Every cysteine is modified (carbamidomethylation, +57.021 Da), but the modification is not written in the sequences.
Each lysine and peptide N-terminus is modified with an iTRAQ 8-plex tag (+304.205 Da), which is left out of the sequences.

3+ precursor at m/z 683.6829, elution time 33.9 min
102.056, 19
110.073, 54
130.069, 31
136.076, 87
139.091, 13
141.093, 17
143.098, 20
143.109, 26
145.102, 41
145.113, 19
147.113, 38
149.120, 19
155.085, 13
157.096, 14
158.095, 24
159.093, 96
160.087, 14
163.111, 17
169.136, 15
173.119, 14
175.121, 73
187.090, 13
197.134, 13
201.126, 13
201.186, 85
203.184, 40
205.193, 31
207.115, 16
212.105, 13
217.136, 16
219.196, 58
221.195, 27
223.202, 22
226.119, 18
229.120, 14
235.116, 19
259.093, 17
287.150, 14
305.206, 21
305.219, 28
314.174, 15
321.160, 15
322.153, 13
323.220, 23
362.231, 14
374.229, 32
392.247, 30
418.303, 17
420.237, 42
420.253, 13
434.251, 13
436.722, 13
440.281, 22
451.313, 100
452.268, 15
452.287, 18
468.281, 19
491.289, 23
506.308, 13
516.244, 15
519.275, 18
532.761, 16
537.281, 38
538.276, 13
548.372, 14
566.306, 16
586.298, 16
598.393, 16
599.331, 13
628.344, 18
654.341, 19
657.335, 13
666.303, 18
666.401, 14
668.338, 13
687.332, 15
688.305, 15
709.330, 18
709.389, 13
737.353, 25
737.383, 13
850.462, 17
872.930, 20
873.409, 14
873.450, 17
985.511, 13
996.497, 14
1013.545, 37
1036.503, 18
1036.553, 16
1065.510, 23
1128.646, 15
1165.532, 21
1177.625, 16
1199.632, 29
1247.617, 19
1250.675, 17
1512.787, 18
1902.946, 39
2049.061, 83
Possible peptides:
- FFREEWLAEQAYR (secure, 98%)
PTMs: only the fixed ones | Chemical formula: C89[13C]7H137N24[15N]O25 | Calculated monoisotopic mass: 2048.0423 Da | Error: -7.5 ppm | Matched intensity: 27% | Backbone bonds with an ion: 6 of 12 | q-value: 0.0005 | From protein: NLR family pyrin domain containing 6 (NLRP6, A0ABI7W5P7) | Location: 362-374 | Protein's organism: Felis catus | Precursor neutral mass: 2048.027 Da | Residues whose order the peaks leave open: F2-E5, A8-E9, Q10-Y12
Fragment annotation: y1+ +R (175.121) | y4+ +QAY (537.281) | y6+ +AE (737.353) | y7+ +L (850.462) | y8+ +W (1036.503) | b1+ +F (452.287) | b5+ (1013.545) | b6+ +W (1199.632) | b9+ +LAE (1512.787) | y1-NH3+ (158.095) | y2-NH3+ (321.160) | y4-H2O+ (519.275) | b5-NH3+ (996.497) | prec+ (2049.061) | internal LAE (314.174) | E immonium (102.056) | Y immonium (136.076) | W immonium (159.093)

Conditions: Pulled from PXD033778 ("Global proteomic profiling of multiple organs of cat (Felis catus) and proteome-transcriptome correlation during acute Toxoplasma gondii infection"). Derived from Felis catus. Conditions of this sample: time: 7 days post-infection. The proteins underwent trypsin digestion. Mass spectrometer used: TripleTOF 5600.